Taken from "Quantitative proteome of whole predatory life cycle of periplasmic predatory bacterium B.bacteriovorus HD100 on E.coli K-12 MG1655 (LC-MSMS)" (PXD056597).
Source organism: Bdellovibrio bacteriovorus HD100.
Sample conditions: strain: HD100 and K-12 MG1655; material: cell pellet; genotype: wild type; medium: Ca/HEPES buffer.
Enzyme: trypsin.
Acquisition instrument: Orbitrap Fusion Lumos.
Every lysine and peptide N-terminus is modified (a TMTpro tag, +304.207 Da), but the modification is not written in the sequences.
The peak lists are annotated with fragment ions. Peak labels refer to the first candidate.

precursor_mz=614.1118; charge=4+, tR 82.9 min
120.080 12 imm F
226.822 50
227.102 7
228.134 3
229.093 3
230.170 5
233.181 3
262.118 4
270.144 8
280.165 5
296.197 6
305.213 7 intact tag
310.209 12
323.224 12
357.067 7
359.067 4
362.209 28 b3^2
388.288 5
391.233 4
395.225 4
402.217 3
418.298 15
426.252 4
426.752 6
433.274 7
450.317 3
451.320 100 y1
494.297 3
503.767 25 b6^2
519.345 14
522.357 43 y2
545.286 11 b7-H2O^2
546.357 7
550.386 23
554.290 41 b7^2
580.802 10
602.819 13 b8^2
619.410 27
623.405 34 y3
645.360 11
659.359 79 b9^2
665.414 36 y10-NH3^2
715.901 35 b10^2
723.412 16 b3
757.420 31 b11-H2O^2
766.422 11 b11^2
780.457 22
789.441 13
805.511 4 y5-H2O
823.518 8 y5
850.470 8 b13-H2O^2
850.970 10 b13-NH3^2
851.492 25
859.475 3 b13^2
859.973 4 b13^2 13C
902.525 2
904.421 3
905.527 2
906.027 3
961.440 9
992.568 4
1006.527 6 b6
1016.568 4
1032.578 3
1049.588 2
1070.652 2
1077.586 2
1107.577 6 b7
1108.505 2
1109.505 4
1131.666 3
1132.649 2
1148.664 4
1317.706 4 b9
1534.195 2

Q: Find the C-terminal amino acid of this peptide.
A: The residue is lysine (K).

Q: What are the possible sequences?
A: {"RFDPADTPILTVSLTAK": "99%"}

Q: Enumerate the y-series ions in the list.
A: y1, y2, y3 and y5.

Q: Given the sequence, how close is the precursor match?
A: We calculate m/z 614.1119, so the error is -0.2 ppm.